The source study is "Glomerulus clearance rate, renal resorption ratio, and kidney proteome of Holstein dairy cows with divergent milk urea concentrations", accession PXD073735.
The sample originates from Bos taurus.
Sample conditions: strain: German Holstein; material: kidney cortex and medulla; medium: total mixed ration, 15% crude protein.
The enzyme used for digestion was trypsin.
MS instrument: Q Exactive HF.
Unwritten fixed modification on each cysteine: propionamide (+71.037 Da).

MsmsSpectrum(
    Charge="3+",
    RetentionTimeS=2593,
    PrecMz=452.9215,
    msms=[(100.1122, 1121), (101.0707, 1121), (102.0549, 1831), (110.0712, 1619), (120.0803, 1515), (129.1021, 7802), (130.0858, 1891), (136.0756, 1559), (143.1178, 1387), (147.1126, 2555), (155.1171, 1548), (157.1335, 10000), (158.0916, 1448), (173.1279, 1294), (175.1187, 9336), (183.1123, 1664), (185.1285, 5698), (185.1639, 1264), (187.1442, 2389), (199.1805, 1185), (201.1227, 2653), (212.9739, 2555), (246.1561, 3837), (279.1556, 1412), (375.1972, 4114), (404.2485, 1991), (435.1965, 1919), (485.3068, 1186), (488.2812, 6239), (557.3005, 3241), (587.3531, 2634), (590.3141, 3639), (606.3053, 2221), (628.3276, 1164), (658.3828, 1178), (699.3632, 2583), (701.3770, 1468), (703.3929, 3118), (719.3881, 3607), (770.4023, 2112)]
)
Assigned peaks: y1 +R at 175.1187 | y2 +A at 246.1561 | y3 +E at 375.1972 | y4 +I at 488.2812 | y5 +V at 587.3531 | y6 +A at 658.3828 | b6 at 628.3276 | b7 +A at 699.3632 | b8 +A at 770.4023 | y1-NH3 at 158.0916 | imm(E) at 102.0549
Peptide: KIGEAEAAVIEAR [0.99]
PTMs: none; Calculated monoisotopic mass: 1355.7409 Da; Precursor error: +1.3 ppm; Share of listed intensity explained: 33%; Cleavages seen: 7 of 12; Protein match: Flotillin-2 (FLOT2, A6QLR4)